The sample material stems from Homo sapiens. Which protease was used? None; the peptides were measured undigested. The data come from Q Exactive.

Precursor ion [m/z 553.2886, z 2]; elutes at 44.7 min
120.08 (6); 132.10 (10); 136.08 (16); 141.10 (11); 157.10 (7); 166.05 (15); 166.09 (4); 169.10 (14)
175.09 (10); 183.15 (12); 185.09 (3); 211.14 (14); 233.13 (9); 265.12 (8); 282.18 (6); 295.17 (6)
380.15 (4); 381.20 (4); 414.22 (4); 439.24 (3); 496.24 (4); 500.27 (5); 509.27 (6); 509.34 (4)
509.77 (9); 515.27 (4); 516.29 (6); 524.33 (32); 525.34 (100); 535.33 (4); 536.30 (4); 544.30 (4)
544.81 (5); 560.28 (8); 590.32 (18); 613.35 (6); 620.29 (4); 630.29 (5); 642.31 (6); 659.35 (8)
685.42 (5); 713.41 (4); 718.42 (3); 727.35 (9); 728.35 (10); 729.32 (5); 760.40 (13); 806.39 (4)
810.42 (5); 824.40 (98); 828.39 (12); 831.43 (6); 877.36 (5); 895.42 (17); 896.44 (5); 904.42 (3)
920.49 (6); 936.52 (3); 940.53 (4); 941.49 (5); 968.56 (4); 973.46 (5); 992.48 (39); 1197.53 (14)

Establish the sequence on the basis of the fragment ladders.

The precursor is at m/z 553.2886, its charge is 2+, and its neutral mass is 1104.563 Da.

y ladder, starting at 19.018 for water plus a proton, read from the C-terminus:
y1 166.05: +147.03 = M(+15.99)
y2 265.12: +99.07 = V
y3 380.15: +115.03 = D
y5 630.29: +250.14 = maybe H + L/I; order not shown
y6 727.35: +97.06 = P
y7 824.40: +97.05 = P
y8 895.42: +71.02 = A
y9 992.48: +97.06 = P
Spacing between the final y ion and MH+: 113.09 = L/I

b ladder, starting at 1.007 for a proton, read from the N-terminus:
b2 211.14: +210.13 = maybe L/I + P; order not shown
b3 282.18: +71.04 = A
b? 613.35: +331.17 = an unresolved gap
b? 940.53: +327.18 = an unresolved gap
MH+ minus water minus the last b ion: 147.03 = M(+15.99)

The complement of y 630.29 lies 137.06 from b 613.35: H
The complement of y 380.15 lies 113.08 from b 613.35: L/I

Matched peptide: LPAPPHIDVM(ox). Calculated mass: 1104.564 Da. These steps cannot tell L from I.

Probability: 0.99
Ion assignments:
166.05  y1
183.15  a2
211.14  b2
265.12  y2
282.18  b3
380.15  y3
560.28  internal PPHID
613.35  b6
630.29  y5
659.35  internal PPHIDV
727.35  y6
760.40  y7-CH4SO
806.39  y7-H2O
824.40  y7
895.42  y8
940.53  b9
992.48  y9